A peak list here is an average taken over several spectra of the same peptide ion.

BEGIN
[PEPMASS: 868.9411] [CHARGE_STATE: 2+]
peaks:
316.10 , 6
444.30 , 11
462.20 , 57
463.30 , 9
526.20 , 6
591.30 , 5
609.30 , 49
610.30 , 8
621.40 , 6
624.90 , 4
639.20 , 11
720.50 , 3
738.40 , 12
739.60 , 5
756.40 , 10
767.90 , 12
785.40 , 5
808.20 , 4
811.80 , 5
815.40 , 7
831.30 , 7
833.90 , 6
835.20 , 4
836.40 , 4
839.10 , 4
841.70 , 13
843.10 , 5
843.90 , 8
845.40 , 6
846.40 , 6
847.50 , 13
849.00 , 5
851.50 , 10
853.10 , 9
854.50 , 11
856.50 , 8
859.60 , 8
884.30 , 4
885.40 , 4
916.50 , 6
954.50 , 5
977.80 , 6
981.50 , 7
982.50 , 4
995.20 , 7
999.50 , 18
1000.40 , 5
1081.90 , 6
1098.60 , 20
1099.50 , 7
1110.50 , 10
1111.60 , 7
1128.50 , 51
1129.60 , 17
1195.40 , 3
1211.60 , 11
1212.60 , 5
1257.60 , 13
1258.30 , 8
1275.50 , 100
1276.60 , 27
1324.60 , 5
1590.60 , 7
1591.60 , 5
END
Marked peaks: b12 (1275.50), y4 (462.20), b11 (1128.50), y5 (609.30), b12 iso1 (1276.60), b11 iso1 (1129.60), b12-H2O (1257.60), b7-H2O (738.40), b7 (756.40), b11-H2O (1110.50), y4 iso1 (463.30), y5 iso1 (610.30), y9 (981.50), b7-H2O iso1 (739.60), y5-H2O (591.30), y9 iso1 (982.50)
Assignment: MFPGIPIMAGIFADEK - fairly confident
Modified residues: none; Elemental formula: C81H125N17O21S2; Calculated monoisotopic mass: 1735.8677 Da; Cleavages seen: 3 of 15; Protein match: Probable ethanolamine-phosphate cytidylyltransferase (SPAC15E1.05c, Q9UTI6); Taxon: Schizosaccharomyces pombe

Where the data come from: The analysed material came from Schizosaccharomyces pombe. Method used for fragmentation: CID. Fragment tolerance: 0.5 m/z.